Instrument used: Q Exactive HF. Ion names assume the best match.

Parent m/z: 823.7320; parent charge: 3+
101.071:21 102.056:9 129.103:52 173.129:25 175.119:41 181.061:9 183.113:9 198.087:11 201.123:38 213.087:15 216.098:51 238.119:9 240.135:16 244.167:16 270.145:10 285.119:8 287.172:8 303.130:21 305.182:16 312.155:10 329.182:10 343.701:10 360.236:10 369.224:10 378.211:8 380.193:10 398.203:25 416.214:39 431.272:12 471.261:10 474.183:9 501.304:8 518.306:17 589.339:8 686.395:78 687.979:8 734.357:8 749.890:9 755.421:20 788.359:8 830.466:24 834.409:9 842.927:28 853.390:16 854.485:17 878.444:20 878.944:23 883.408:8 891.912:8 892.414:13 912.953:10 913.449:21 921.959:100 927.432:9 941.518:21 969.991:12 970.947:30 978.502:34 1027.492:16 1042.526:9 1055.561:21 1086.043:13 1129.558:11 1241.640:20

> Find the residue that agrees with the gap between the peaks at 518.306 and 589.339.
The difference is 71.033, which corresponds to alanine (A), residue mass 71.037.

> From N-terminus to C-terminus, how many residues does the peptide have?
Residues: 23.

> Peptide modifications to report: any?
Yes. What should be reported: phosphorylation on S16.

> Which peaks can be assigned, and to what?
175.119: y1; 360.236: y3; 431.272: y4; 518.306: y5; 589.339: y6; 686.395: y7; 343.701: y7++; 853.390: y8; 734.357: y13++; 891.912: y16++; 927.432: y17++; 970.947: y18++; 1027.492: y19++; 201.123: b2; 416.214: b4; 755.421: y8-H3PO4; 378.211: y8-H3PO4++; 854.485: y9-H3PO4; 941.518: y10-H3PO4; 471.261: y10-H3PO4++; 1055.561: y11-H3PO4; 1241.640: y12-H3PO4; 749.890: y14-H3PO4++; 842.927: y16-H3PO4++; 878.444: y17-H3PO4++; 921.959: y18-H3PO4++; 978.502: y19-H3PO4++; 1042.526: y20-H3PO4++; 1086.043: y21-H3PO4++; 1129.558: y22-H3PO4++; 183.113: b2-H2O; 270.145: b3-H2O; 398.203: b4-H2O; 173.129: a2; 198.087: SQ-H2O internal; 216.098: SQ internal; 285.119: SSQ-H2O internal; 303.130: SSQ internal; 329.182: SQI internal; 101.071: imm(Q); 102.056: imm(E); 878.944: y17-H3PO4++ isotope; 892.414: y16++ isotope

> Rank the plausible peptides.
LSSQISAGEEKWNSVS[Phospho]PASAGKR (firm)

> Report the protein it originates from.
Protein LYRIC (MTDH, Q86UE4), residues 293 to 315.